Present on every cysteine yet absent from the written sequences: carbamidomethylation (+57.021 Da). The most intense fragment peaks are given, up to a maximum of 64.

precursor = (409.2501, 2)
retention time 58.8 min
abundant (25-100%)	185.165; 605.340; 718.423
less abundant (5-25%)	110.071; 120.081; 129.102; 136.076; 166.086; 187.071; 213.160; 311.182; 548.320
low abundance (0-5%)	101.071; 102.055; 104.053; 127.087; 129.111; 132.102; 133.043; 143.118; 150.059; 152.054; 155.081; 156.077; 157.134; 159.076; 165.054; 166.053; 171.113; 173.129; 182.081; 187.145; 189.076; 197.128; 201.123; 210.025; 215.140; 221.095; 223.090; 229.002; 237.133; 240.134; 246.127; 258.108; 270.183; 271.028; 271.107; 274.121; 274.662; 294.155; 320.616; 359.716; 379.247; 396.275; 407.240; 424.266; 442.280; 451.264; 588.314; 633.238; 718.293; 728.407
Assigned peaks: y1 +Y 182.081; y3 +RL 451.264; y4 +P 548.320; y4²⁺ 274.662; y5 +G 605.340; y6 +L 718.423; y6²⁺ 359.716; b2 +VL 213.160; b3 +G 270.183; y5-NH3 588.314; a2 185.165; internal-GP-CO 127.087; internal-LG-CO 143.118; internal-GP 155.081; internal-LG 171.113; internal-GPR 311.182; internal-LGPR 424.266; immonium Y 136.076
Putative peptide: VLGPRLY
ID confidence: near certain
Theoretical neutral mass: 816.4858 Da; Matched intensity: 66%; Bond coverage: 5 of 6; From protein: Phosphatidylserine lipase ABHD16A (ABHD16A, O95870); Measured neutral mass: 816.486 Da; Order taken from the database: R5-L6

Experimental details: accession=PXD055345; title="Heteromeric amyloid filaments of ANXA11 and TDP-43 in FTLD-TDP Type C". The biological material was derived from Homo sapiens. Experimental condition: material: prefrontal cortex, sarkosyl-insoluble filament extract; clinical group: FTLD-TDP type C; extract: sarkosyl-insoluble, chymotrypsin digest; fraction: 1. Protease used: chymotrypsin. Measured on Q Exactive Plus (HCD).